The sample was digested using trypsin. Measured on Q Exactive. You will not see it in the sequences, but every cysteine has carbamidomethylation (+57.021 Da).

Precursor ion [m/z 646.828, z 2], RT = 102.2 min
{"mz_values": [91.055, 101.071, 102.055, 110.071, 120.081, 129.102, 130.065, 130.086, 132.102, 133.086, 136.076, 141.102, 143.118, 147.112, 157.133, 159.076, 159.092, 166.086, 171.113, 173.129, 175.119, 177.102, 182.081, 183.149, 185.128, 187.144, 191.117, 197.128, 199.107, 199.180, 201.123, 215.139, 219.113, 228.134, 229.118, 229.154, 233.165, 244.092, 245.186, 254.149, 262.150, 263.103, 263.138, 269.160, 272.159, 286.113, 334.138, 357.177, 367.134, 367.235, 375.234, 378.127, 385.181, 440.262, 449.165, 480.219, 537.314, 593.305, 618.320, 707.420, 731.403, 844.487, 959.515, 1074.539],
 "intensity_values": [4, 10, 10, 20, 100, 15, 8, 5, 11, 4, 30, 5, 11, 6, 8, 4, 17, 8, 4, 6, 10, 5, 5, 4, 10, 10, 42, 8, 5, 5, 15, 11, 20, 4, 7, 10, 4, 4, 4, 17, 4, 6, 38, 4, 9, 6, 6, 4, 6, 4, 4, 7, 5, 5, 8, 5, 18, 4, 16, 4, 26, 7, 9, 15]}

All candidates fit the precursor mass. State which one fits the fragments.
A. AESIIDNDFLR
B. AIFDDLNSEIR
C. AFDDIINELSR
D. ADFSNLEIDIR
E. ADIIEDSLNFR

(C)

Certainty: confident
Ions assigned: 102.055 is E immonium, 120.081 is F immonium, 175.119 is y(1), 191.117 is a(2), 219.113 is b(2), 262.150 is y(2), 334.138 is b(3), 357.177 is internal-INE, 375.234 is y(3), 378.127 is internal-FDD, 449.165 is b(4), 618.320 is y(5), 731.403 is y(6), 844.487 is y(7), 959.515 is y(8), 1074.539 is y(9)
Probably co-isolated: DNHLLGTFDLTGIPPAPR [z=3] - 367.134 is b(3), 440.262 is y(4), 480.219 is b(4), 537.314 is y(5), 593.305 is b(5), 707.420 is y(7)